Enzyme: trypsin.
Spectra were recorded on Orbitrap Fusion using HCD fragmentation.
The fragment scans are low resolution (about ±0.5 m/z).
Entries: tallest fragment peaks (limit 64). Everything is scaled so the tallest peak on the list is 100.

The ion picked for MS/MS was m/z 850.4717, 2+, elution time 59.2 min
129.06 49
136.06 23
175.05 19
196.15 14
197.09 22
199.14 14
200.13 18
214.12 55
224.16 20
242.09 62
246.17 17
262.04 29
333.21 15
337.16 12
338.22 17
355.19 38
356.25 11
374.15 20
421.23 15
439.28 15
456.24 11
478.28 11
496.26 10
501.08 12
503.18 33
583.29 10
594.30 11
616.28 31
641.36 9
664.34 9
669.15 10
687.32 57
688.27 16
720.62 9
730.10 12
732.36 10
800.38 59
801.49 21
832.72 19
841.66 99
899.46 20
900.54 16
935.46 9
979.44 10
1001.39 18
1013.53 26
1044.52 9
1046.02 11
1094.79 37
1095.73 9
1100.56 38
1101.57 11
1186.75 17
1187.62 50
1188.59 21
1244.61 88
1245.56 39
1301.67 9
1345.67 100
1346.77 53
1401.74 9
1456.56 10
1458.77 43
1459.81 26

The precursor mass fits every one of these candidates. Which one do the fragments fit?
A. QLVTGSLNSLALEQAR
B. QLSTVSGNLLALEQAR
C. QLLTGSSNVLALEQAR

QLLTGSSNVLALEQAR, option C.

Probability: 99%
Annotation: 175.05 = y1, 214.12 = a2, 224.16 = b2-H2O, 242.09 = b2, 246.17 = y2, 337.16 = b3-H2O, 338.22 = b3-NH3, 355.19 = b3, 356.25 = b3 M+1, 374.15 = y3, 439.28 = b4-NH3, 456.24 = b4, 496.26 = b5-NH3, 503.18 = y4, 583.29 = b6-NH3, 594.30 = y11^2, 616.28 = y5, 687.32 = y6 or b7, 730.10 = y14^2, 800.38 = y7, 801.49 = y7 M+1, 841.66 = precursor-H2O^2, 899.46 = y8, 1013.53 = y9 or b10, 1100.56 = y10, 1101.57 = y10 M+1, 1187.62 = y11, 1188.59 = y11 M+1, 1244.61 = y12, 1245.56 = y12 M+1, 1345.67 = y13, 1346.77 = y13 M+1, 1458.77 = y14, 1459.81 = y14 M+1